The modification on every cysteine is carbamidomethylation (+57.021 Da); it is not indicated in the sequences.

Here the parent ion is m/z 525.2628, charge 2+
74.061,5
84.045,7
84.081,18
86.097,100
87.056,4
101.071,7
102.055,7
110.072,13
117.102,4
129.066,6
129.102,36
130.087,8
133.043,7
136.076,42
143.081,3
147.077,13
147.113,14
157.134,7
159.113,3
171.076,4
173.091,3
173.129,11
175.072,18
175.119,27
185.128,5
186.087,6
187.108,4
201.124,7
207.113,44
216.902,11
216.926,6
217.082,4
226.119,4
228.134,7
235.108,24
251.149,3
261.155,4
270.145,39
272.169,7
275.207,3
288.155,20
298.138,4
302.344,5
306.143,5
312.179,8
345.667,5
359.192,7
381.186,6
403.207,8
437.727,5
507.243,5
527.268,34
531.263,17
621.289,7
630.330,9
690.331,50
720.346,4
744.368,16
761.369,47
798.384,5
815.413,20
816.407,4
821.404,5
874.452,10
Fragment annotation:
Q-NH3 immonium 84.045
N immonium 87.056
Q immonium 101.071
Y immonium 136.076
y1 175.119
a2 207.113
b2 235.108
b3 306.143
y3 403.207
y4 531.263
y5 630.330
y6 744.368
b7 761.369
y7-NH3 798.384
y7 815.413
Peptide call: AYANVQNNR (fairly confident)
Elemental formula: C43H68N16O15; Explained intensity: 33%; Bond coverage: 7 of 8; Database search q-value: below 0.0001; Protein: Uncharacterized protein (QR46_1405, A0A132NWY5); Residues: 824-832; Observed mass: 1048.511 Da
Apparently also in the isolation window: SSLAYSQHR, charge 2, m/z 524.76; its peaks: b2 175.072, b3 288.155, y2 312.179, b4 359.192, y4 527.268, y5 690.331, y7 874.452

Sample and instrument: Species: Giardia duodenalis assemblage B. Experimental condition: strain: WBC6; material: trophozoites; genotype: wild type (untransfected); medium: modified TYI-S-33. Digest: trypsin. MS instrument: Q Exactive HF | fragmentation: HCD.